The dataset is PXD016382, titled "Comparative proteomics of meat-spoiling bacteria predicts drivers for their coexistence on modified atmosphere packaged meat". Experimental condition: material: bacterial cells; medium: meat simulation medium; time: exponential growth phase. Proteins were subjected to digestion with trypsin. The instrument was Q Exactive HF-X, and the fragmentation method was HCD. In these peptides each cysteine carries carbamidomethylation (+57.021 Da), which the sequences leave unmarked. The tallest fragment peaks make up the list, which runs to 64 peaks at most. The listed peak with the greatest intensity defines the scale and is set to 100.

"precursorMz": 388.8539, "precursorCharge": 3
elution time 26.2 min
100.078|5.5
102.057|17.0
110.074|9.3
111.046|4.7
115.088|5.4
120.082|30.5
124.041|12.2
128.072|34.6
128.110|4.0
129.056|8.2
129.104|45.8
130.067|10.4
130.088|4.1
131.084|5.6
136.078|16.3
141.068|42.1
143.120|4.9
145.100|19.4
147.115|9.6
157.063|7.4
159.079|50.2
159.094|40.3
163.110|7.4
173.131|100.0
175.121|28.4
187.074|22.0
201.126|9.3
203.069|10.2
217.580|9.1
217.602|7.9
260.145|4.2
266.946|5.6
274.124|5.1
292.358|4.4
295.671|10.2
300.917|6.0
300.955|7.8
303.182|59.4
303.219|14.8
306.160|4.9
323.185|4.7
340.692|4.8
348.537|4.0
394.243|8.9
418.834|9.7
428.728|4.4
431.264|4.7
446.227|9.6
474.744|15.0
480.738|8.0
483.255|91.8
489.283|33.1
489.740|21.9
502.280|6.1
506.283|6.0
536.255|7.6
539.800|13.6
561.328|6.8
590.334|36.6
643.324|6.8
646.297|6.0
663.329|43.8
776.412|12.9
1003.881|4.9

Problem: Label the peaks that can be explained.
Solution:
m/z 175.121: y1
m/z 303.219: y2
m/z 489.283: y4
m/z 590.334: y5
m/z 295.671: y5^2
m/z 776.412: y6
m/z 446.227: y7^2
m/z 489.740: y8^2
m/z 187.074: b2
m/z 480.738: y8-H2O^2
m/z 159.079: a2
m/z 102.057: E immonium
m/z 159.094: W immonium

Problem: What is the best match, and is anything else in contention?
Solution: {"GESDWTGEKR": "99%"}

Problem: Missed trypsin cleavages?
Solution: Yes: after K9 (1 in all).

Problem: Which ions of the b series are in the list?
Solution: b2.

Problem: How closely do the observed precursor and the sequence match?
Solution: The expected m/z is 388.8475, making the error +16.4 ppm.